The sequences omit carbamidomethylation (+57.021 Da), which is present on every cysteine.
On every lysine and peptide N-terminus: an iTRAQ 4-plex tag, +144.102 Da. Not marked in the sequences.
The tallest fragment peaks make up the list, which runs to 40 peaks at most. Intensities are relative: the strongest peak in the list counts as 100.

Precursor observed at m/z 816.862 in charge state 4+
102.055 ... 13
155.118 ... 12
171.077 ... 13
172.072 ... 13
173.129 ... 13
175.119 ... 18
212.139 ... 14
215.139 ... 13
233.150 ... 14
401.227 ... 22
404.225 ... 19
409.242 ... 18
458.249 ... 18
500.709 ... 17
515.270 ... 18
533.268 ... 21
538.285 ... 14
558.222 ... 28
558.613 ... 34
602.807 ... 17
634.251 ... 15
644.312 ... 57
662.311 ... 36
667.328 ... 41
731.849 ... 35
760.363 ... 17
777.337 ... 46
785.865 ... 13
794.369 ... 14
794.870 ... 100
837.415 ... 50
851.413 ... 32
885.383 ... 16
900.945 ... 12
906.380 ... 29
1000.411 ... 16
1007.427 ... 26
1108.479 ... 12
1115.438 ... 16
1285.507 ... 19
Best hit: KREDEEEEEGS(ph)IVNGSTTEDEEQTR
Reliability: 98%
PTMs: phosphorylation on S11
Theoretical neutral mass: 3263.4194 Da
Protein match: Nexilin (Nexn, Q7TPW1)
Location: 485-509
Precursor neutral mass: 3263.419 Da
Fragment assignments: 794.870 is b11-H3PO4^2; 777.337 is y6; 667.328 is b8^2; 662.311 is y5; 731.849 is b9^2; 851.413 is b12-H3PO4^2; 906.380 is y7; 1007.427 is y8; 533.268 is y4; 404.225 is y3; 175.119 is y1; 409.242 is b4^2; 760.363 is b10^2; 602.807 is b7^2; 538.285 is b6^2; 172.072 is internal NG; 102.055 is imm. E; 900.945 is b13-H3PO4^2; 1108.479 is y9

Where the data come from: The biological material was derived from Mus musculus. Experimental condition: material: primary astrocytes; extract: singly phosphorylated peptides; fraction: 2. Proteolytic enzyme: trypsin. The instrument used was Q Exactive.